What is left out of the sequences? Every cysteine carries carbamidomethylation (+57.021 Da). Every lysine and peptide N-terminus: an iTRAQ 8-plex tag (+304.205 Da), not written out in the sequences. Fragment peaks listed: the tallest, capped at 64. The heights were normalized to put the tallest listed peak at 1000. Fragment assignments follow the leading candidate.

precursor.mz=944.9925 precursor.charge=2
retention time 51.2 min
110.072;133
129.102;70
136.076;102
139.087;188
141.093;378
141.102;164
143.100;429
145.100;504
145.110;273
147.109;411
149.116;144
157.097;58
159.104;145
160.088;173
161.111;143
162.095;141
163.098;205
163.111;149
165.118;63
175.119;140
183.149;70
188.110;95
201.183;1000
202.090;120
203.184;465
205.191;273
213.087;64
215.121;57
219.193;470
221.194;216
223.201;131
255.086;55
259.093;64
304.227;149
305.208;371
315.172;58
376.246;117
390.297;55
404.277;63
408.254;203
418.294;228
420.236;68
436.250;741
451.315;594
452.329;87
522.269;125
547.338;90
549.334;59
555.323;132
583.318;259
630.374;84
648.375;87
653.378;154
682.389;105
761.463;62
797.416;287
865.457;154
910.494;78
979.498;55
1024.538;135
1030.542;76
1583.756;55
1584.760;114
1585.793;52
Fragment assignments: 408.254 a1 | 436.250 b1 | 451.315 y1 | 555.323 a2 | 583.318 b2 | 653.378 y3 | 682.389 b3 | 797.416 b4 | 865.457 y5 | 910.494 b5 | 979.498 y6 | 1024.538 b6
Proposed sequence: MFVDLNPDSDK (secure, 99%)
Calculated monoisotopic mass: 1887.9862 Da; Precursor mass error: -8.3 ppm; Matched intensity: 24%; Bond coverage: 8 of 10; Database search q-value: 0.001; Measured neutral mass: 1887.970 Da

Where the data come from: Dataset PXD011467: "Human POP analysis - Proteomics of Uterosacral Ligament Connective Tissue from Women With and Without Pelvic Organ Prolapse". Taxonomy: Homo sapiens. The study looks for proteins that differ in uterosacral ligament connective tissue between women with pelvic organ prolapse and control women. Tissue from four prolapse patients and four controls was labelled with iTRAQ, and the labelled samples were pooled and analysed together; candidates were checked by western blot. Recorded for this sample: material: uterosacral ligament connective tissue. For digestion, trypsin was used. Analysis was carried out on Q Exactive.